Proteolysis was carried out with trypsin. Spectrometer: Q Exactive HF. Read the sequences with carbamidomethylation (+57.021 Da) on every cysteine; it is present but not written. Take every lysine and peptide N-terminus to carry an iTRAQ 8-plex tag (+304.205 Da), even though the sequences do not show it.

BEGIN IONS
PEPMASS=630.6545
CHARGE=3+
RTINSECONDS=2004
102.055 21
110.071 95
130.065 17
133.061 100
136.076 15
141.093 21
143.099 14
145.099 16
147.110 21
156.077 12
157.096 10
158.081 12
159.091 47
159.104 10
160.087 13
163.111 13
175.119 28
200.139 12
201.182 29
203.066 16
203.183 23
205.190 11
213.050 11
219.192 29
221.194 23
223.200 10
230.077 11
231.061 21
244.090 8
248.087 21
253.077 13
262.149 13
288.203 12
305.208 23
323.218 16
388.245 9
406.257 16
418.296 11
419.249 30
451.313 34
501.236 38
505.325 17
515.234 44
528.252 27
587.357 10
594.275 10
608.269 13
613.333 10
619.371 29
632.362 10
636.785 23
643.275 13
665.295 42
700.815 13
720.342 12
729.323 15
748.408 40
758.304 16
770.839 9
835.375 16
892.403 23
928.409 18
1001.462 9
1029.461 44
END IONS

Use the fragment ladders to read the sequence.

Given a precursor m/z of 630.6545 and a charge of 3+, the neutral mass equals 1888.942 Da.

From a start of water plus a proton (19.018), the y ions read from the C-terminal end:
y1 175.119: +156.101 = R
y2 262.149: +87.030 = S
y4 528.252: +266.103 = maybe E + H; order not shown
y5 643.275: +115.023 = D
y6 758.304: +115.029 = D
y8 928.409: +170.105 = maybe A + V, or G + L/I; order not shown
y9 1029.461: +101.052 = T
Difference between MH+ and the last y ion: 860.49 = an open gap

Start at 1.007 (a proton) and follow the b series from the N-terminus:
b1 406.257: +405.250 = T with the terminal +304.21
b2 505.325: +99.068 = V
b3 619.371: +114.046 = N
b4 748.408: +129.037 = E

Between the cleavages of b 748.408 and y 1029.461, by the precursor mass: 113.09 = L/I

Combined: TVNELT<gap 170.105>DD<gap 266.103>SR. These steps give only the mass of each gap. Leu and Ile weigh the same, so both are written L.

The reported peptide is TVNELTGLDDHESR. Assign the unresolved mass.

170.105 = GL (calculated 170.106)
266.103 = HE (calculated 266.102)
The whole peptide comes to 1888.943 Da, against 1888.942 measured.

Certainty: 99%
Peaks accounted for: 102.055 = imm E | 110.071 = imm H | 175.119 = y1 | 262.149 = y2 | 406.257 = b1 | 505.325 = b2 | 515.234 = y9^2 | 528.252 = y4 | 619.371 = b3 | 643.275 = y5 | 748.408 = b4 | 758.304 = y6 | 928.409 = y8 | 1029.461 = y9